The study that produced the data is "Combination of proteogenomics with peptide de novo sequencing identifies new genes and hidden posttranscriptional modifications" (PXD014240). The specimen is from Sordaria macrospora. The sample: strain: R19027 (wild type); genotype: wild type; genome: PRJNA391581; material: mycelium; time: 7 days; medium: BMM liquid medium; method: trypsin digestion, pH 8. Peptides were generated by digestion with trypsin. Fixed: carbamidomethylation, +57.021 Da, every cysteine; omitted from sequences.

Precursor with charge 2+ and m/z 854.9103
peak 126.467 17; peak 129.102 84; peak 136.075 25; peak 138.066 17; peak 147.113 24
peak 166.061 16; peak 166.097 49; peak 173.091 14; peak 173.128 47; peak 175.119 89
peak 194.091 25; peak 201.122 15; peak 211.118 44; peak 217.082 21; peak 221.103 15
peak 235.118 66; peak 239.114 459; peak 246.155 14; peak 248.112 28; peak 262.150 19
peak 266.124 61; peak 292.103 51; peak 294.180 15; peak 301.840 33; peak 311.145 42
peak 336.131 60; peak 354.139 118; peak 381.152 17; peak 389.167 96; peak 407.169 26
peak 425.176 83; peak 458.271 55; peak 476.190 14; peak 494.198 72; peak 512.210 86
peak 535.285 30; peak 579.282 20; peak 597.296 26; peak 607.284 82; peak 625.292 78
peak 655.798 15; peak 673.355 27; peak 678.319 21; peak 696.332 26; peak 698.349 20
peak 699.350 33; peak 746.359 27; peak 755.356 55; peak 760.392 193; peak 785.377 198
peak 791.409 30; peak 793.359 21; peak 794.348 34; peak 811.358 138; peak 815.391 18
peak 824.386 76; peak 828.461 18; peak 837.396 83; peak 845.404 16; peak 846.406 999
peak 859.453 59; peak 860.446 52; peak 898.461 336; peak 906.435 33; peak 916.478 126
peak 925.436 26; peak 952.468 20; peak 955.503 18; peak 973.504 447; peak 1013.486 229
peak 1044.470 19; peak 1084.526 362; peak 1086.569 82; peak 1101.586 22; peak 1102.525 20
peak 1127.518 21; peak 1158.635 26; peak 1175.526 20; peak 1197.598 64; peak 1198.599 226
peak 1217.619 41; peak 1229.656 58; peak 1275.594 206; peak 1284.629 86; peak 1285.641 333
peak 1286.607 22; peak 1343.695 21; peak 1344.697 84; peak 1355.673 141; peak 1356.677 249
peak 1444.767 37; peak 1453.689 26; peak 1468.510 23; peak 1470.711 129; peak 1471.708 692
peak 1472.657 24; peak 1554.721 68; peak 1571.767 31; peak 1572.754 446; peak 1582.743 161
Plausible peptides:
- HTDASLADISYSTTAR (99%)
PTMs: none
Monoisotopic mass: 1707.8064 Da
Precursor error: -0.2 ppm
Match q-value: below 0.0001
Order not shown by the fragments: S12-T14
Labelled peaks:
- 136.075: imm. Y
- 173.128: internal-SL-CO
- 175.119: y1+
- 201.122: internal-SL
- 211.118: a2+
- 217.082: internal-TD
- 221.103: b2-H2O+
- 239.114: b2+
- 246.155: y2+
- 336.131: b3-H2O+
- 354.139: b3+
- 407.169: b4-H2O+
- 425.176: b4+
- 494.198: b5-H2O+
- 512.210: b5+
- 535.285: y5+
- 597.296: a6+
- 607.284: b6-H2O+
- 625.292: b6+
- 678.319: b7-H2O+
- 696.332: b7+
- 698.349: y6+
- 785.377: y7+
- 811.358: b8+
- 846.406: parent-NH3++
- 898.461: y8+
- 906.435: b9-H2O+
- 1013.486: y9+
- 1084.526: y10+
- 1197.598: y11+
- 1284.629: y12+
- 1355.673: y13+
- 1453.689: y14-NH3+
- 1470.711: y14+
- 1554.721: y15-NH3+
- 1571.767: y15+
Probably co-isolated: ATTSDKPGSPSSTEMIGGVSNTPVSR [z=3] - b2+ 173.091, y2+ 262.150, y4+ 458.271, y7+ 760.392, b9+ 845.404, y9+ 916.478, y10+ 973.504